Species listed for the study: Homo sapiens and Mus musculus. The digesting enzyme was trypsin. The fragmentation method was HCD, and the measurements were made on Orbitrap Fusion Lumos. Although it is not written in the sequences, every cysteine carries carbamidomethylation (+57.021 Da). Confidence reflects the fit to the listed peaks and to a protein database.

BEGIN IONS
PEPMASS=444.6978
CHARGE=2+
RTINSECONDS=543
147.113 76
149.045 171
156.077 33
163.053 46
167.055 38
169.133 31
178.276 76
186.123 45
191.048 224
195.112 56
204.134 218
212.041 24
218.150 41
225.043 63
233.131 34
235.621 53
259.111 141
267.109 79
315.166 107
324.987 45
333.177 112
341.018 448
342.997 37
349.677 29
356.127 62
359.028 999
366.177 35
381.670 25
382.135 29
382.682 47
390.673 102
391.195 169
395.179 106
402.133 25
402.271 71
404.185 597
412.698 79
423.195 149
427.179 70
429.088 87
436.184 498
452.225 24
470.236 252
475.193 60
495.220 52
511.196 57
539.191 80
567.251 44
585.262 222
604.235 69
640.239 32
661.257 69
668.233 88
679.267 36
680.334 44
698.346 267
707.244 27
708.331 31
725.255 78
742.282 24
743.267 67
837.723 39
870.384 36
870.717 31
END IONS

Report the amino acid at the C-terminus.
Residue: lysine (K).

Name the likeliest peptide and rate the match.
[Carbamyl]-M[Oxidation]LDHEGK
Confidence: 90%

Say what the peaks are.
p-NH3++ = 436.184 | y6+ = 698.346 | y4+ = 470.236 | b1+ = 191.048 | y5+ = 585.262 | y2+ = 204.134 | y3+ = 333.177 | y3-H2O+ = 315.166 | p-CH4SO++ = 412.698 | y1+ = 147.113 | y4++ = 235.621 | internal LDHE = 495.220 | a1+ = 163.053 | y2-H2O+ = 186.123 | y6-H2O+ = 680.334 | y5-H2O+ = 567.251 | internal LDH = 366.177 | y6++ = 349.677 | internal DHE = 382.135 | b6+ = 742.282 | y4-H2O+ = 452.225

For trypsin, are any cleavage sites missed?
No missed cleavages.

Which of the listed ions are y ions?
y1, y2, y3, y4, y5 and y6.

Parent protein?
Pre-mRNA-splicing factor ISY1 homolog (ISY1, Q9ULR0, Homo sapiens), residues 106 to 112; it is shared, with other genes numbering 2.